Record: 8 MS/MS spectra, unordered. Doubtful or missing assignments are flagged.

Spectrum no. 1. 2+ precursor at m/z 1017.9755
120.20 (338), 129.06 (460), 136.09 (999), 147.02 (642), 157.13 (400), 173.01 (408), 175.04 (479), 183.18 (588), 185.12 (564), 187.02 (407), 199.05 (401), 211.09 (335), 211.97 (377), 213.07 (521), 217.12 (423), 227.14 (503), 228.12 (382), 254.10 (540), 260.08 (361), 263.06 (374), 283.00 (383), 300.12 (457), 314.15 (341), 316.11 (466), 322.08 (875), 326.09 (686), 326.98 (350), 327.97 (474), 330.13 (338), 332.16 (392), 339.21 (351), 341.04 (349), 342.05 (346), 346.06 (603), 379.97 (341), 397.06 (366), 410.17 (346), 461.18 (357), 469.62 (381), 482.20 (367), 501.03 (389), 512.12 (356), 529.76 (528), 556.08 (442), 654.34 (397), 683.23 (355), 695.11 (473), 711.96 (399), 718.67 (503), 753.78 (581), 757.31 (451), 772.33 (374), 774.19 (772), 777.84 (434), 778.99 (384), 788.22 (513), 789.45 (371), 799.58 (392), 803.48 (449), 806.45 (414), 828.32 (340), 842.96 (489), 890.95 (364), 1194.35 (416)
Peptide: not identified
Precursor neutral mass: 2033.936 Da

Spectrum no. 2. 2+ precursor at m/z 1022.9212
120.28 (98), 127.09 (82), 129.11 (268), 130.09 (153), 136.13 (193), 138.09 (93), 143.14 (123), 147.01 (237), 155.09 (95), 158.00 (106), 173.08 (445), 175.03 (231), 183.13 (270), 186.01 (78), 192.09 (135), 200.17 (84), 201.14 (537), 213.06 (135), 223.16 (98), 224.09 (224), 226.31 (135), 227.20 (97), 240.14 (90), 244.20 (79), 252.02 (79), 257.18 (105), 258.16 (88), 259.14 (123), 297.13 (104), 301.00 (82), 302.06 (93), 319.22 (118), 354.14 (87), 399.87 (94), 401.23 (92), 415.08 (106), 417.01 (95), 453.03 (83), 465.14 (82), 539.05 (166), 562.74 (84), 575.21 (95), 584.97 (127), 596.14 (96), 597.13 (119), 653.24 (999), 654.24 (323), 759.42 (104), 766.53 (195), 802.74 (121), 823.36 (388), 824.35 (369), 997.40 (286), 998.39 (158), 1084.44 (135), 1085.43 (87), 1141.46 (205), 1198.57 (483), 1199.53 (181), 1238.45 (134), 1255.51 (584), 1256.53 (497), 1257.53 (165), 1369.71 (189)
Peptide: unassigned
Precursor neutral mass: 2043.828 Da

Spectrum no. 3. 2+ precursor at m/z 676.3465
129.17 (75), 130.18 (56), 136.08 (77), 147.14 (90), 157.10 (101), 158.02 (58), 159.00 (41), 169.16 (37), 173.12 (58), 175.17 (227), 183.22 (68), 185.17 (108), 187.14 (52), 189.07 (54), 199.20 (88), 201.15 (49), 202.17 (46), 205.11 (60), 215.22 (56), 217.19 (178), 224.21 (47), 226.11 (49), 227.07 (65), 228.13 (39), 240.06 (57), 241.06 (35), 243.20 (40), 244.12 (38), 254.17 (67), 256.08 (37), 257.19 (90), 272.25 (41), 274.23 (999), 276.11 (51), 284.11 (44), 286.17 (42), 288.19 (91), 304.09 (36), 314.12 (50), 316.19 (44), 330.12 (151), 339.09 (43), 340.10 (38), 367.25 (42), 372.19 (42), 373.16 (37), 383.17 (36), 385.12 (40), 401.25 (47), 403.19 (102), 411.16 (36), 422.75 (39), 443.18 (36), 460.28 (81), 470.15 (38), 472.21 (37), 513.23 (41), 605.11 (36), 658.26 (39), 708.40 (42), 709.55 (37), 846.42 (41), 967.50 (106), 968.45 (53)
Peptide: no reliable match
Precursor neutral mass: 1350.678 Da

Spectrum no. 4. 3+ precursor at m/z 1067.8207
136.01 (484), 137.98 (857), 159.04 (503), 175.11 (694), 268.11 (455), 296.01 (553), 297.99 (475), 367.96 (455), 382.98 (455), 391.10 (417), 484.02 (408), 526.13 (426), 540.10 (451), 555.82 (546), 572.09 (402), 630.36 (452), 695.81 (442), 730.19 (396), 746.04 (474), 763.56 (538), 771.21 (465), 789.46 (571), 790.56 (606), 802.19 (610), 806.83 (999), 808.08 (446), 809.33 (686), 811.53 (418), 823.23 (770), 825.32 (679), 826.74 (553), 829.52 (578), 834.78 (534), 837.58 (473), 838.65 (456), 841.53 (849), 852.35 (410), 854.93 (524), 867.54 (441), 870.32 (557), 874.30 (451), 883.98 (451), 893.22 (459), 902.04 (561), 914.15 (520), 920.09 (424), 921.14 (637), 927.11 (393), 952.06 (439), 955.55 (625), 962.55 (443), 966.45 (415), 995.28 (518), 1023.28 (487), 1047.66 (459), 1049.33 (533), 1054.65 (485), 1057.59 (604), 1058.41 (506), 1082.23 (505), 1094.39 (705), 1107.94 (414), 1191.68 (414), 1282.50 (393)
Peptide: none found
Precursor neutral mass: 3200.440 Da

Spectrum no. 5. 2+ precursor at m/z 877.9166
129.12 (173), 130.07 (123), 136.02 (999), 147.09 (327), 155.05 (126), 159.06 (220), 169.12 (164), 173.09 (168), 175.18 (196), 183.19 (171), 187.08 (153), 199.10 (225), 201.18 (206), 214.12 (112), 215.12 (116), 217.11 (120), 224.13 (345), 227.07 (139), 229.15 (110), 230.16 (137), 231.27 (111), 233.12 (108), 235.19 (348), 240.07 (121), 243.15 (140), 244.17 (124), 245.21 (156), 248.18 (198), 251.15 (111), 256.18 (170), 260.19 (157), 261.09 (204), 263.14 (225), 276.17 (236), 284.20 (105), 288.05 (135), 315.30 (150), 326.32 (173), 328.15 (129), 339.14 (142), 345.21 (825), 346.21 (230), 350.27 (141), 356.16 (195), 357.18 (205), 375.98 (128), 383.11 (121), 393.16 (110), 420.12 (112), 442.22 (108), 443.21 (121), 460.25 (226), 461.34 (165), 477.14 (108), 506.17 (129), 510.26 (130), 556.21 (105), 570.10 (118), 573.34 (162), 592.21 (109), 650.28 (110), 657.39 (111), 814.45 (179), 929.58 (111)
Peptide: no peptide assigned
Precursor neutral mass: 1753.819 Da

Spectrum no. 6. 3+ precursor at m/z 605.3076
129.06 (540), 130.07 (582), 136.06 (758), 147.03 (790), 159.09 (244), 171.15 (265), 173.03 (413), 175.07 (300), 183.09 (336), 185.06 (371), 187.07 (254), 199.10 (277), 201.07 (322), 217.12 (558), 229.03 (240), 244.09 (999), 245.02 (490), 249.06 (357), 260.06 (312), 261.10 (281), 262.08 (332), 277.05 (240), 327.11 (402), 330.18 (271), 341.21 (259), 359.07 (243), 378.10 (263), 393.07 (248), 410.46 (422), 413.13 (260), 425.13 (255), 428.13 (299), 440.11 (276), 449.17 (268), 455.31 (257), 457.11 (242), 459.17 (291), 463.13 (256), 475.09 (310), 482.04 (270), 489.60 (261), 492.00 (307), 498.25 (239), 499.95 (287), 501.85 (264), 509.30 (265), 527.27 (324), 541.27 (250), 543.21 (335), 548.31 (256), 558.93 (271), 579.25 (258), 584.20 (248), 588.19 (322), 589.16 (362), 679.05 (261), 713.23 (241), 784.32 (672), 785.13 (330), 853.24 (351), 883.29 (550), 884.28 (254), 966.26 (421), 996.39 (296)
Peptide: SRLALADGVTM(+15.99)QVT(+79.97)VR via the M+1 peak (85%); or SRLALADGVT(+79.97)M(+15.99)QVTVR via the M+1 peak (10%)
The peaks do not settle the modification site.
Intensity explained: 20%
Precursor neutral mass: 1812.901 Da (M+1 peak)
Stretches of unproven order: S1-R2, L3-A4, A6-G8, T10-V13, T14-V15
Fragment annotation (top candidate): 175.07 y1; 455.31 y3; 244.09 b2; 428.13 b4; 541.27 b5; 784.32 b8; 393.07 b8²⁺; 883.29 b9; 584.20 y5-H3PO4; 785.13 b8 13C; 884.28 b9 13C

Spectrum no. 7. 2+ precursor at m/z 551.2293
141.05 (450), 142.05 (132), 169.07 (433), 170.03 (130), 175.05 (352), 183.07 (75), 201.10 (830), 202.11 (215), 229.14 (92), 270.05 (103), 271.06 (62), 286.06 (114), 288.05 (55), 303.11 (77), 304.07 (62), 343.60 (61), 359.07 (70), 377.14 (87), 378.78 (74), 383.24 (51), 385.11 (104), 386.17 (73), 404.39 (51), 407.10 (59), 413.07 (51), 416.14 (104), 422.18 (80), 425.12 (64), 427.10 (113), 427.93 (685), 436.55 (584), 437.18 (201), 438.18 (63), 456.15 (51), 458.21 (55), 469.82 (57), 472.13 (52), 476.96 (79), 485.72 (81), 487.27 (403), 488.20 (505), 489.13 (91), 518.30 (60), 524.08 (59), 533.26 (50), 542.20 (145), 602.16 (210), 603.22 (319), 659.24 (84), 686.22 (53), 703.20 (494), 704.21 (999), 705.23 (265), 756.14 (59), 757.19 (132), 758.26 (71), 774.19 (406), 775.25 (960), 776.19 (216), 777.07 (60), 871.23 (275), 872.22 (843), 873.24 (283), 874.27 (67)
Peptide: none found
Precursor neutral mass: 1100.444 Da

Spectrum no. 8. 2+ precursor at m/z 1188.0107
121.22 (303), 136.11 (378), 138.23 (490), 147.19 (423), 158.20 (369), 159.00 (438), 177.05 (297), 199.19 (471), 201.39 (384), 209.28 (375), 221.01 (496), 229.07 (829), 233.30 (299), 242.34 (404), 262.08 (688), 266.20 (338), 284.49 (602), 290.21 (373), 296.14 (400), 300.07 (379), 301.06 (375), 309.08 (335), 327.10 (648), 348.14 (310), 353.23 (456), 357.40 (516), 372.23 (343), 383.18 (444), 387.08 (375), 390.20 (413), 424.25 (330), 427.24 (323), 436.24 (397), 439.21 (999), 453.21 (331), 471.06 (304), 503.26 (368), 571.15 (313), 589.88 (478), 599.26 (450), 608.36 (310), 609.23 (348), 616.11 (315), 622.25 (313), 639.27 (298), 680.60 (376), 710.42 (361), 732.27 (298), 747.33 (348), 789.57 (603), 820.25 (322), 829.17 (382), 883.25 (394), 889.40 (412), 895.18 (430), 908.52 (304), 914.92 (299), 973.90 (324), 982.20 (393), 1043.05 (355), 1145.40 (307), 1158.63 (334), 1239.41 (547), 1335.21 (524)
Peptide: unknown
Precursor neutral mass: 2374.007 Da

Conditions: In terms of species, the sample is from Mus musculus. The experiment used Orbitrap Fusion Lumos as its mass spectrometer. Fragments were measured at unit resolution, so match them within 0.5 m/z.